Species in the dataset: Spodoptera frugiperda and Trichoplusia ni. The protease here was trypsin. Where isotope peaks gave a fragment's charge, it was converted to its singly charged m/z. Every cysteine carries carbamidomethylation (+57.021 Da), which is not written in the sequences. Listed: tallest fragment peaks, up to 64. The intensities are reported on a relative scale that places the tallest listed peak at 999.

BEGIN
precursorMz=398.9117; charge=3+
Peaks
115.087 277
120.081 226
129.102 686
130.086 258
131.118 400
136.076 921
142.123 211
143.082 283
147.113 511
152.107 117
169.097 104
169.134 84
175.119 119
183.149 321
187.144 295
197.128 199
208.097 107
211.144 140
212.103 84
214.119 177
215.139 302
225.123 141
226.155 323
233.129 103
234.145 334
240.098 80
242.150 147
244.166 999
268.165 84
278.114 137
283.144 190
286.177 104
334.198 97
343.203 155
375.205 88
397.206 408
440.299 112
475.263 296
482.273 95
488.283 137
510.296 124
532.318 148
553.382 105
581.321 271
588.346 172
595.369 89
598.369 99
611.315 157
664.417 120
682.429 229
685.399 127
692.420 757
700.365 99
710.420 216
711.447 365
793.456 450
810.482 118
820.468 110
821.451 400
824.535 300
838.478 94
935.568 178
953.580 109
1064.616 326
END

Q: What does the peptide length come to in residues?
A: It has 10 residues.

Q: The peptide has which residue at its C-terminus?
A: Lysine, K.

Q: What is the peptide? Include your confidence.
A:
1) LQEITRPIPK (0.99)

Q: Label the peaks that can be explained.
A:
129.102  y1-18
130.086  y1-17
147.113  y1
225.123  b2-17
226.155  y2-18
242.150  b2
244.166  y2
532.318  y9-18^2+
711.447  y6
810.482  a7
820.468  b7-18
821.451  b7-17
824.535  y7
838.478  b7
935.568  y8-18
953.580  y8
1064.616  y9-17

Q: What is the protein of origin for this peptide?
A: SFRICE_008620 (SFRICE_008620, A0A2H1VCZ9, Spodoptera frugiperda), residues 535 to 544 (shared; other genes: 3).

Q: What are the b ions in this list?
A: b2 and b7.